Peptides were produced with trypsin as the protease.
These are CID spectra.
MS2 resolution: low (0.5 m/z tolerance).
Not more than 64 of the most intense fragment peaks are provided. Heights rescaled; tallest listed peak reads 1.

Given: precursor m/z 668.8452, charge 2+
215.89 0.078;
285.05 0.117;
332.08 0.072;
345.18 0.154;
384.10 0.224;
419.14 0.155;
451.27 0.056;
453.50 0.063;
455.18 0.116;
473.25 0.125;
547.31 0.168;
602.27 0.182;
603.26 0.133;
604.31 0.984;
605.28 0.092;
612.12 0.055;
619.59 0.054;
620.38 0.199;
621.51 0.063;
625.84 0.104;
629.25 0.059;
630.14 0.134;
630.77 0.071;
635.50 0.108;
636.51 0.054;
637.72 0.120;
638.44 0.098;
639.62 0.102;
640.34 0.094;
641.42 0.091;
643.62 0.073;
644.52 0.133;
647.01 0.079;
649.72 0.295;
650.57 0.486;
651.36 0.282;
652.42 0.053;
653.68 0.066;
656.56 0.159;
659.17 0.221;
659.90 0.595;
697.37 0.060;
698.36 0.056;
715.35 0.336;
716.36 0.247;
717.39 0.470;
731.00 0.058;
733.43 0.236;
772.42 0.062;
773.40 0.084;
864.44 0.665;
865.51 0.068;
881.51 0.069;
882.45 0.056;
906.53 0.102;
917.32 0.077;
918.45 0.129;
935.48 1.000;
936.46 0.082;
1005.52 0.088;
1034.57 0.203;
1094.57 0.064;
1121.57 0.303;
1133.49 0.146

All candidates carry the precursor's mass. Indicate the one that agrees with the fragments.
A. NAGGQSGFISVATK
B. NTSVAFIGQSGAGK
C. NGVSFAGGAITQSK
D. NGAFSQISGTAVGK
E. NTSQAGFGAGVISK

Answer B: NTSVAFIGQSGAGK. b and y ions that find a matching peak: 4 for A, 17 for B, 2 for C, 7 for D and 6 for E.

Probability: 0.99
Labelled peaks:
285.05: b3-H2O
332.08: y4
384.10: b4-H2O
419.14: y5
455.18: b5-H2O
473.25: b5
547.31: y6
602.27: b6-H2O
604.31: y7
605.28: y7 13C
620.38: b6
621.51: b6 13C
659.90: p-H2O++
715.35: b7-H2O
717.39: y8
733.43: b7
772.42: b8-H2O
773.40: b8-NH3
864.44: y9
865.51: y9 13C
918.45: b9
935.48: y10
936.46: y10 13C
1005.52: b10
1034.57: y11
1121.57: y12
1133.49: b12